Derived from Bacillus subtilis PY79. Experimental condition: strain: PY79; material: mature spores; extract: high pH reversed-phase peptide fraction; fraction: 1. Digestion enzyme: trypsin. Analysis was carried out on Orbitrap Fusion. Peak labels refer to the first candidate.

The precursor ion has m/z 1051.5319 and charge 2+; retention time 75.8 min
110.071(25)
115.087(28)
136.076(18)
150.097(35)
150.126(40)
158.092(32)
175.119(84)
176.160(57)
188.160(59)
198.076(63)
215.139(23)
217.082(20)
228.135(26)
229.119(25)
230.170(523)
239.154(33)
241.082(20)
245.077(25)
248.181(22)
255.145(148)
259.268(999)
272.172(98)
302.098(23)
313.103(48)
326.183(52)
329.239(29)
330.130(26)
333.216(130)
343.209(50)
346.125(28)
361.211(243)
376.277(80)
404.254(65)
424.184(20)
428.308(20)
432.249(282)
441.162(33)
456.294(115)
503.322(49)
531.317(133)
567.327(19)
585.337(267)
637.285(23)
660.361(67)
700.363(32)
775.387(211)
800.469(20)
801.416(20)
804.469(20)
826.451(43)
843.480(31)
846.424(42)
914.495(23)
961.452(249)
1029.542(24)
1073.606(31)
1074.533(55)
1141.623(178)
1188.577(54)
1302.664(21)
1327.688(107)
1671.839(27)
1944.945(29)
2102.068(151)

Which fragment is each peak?
| m/z | ion |
|---|---|
| 158.092 | y1-NH3 |
| 175.119 | y1 |
| 215.139 | int. IT |
| 217.082 | int. TD |
| 228.135 | int. LN |
| 229.119 | int. VE |
| 230.170 | cleaved tag |
| 245.077 | int. ED |
| 255.145 | y2-NH3 |
| 272.172 | y2 |
| 302.098 | int. DAD |
| 326.183 | y3-NH3 |
| 333.216 | a1 |
| 343.209 | y3 |
| 346.125 | int. TDE |
| 361.211 | b1 |
| 404.254 | a2 |
| 432.249 | b2 |
| 456.294 | y4 |
| 503.322 | a3 |
| 531.317 | b3 |
| 567.327 | y5-H2O |
| 585.337 | y5 |
| 660.361 | b4 |
| 700.363 | y6 |
| 775.387 | b5 |
| 801.416 | y7 |
| 846.424 | b6 |
| 914.495 | y8 |
| 961.452 | b7 |
| 1074.533 | b8 |
| 1141.623 | y10 |
| 1188.577 | b9 |
| 1327.688 | y12 |
| 2102.068 | parent |

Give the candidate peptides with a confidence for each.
{"[TMT6plex]-MAVEDADLNITDEIAPR": "firm, 99%"}

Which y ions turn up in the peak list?
y1, y2, y3, y4, y5, y6, y7, y8, y10 and y12.

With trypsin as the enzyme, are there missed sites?
There are none.

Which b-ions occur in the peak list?
b1, b2, b3, b4, b5, b6, b7, b8 and b9.